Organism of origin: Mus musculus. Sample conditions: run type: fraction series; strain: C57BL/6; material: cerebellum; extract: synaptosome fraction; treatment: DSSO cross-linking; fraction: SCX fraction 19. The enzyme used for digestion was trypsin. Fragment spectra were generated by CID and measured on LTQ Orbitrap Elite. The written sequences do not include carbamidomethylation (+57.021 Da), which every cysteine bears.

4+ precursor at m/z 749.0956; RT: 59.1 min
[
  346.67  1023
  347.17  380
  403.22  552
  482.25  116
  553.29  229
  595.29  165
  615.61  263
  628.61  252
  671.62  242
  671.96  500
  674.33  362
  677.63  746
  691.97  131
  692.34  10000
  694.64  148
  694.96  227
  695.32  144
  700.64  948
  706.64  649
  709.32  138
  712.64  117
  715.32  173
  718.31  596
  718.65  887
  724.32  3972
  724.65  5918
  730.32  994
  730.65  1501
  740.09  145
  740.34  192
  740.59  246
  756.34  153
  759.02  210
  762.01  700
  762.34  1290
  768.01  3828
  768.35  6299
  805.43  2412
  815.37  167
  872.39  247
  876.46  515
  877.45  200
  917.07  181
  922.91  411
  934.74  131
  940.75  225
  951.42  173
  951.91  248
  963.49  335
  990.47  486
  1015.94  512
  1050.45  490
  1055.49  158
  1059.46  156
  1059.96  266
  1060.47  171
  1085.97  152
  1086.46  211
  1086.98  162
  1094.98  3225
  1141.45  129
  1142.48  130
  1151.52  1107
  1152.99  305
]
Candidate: RENAERLQDDADTDNTGESALPTM[Oxidation]TAR
Match confidence: 90%
Mods: oxidation on M24 | Molecular formula: C117H193N39O51S | Precursor mass error: +3.5 ppm | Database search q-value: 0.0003 | Observed mass: 2992.353 Da | Stretches of unproven order: R1-T13, T23-R27
Annotated peaks:
m/z 346.67: y(6)^2+
m/z 403.22: y(7)^2+
m/z 482.25: y(9)^2+
m/z 595.29: y(5)
m/z 615.61: b(16)^3+
m/z 674.33: y(6)-H2O
m/z 677.63: b(18)^3+
m/z 692.34: y(6)
m/z 706.64: b(19)^3+
m/z 730.32: b(20)^3+
m/z 730.65: b(20)^3+ iso1
m/z 740.34: y(14)^2+
m/z 768.01: b(21)^3+
m/z 768.35: b(21)^3+ iso1
m/z 805.43: y(7)
m/z 815.37: b(14)^2+
m/z 872.39: b(15)^2+
m/z 876.46: y(8)
m/z 922.91: b(16)^2+
m/z 951.42: b(17)^2+
m/z 951.91: b(17)^2+ iso1
m/z 963.49: y(9)
m/z 1015.94: b(18)^2+
m/z 1050.45: b(19)-H2O^2+
m/z 1059.46: b(19)^2+
m/z 1059.96: b(19)^2+ iso1
m/z 1085.97: b(20)-H2O^2+
m/z 1086.46: b(20)-NH3^2+
m/z 1094.98: b(20)^2+
m/z 1151.52: b(21)^2+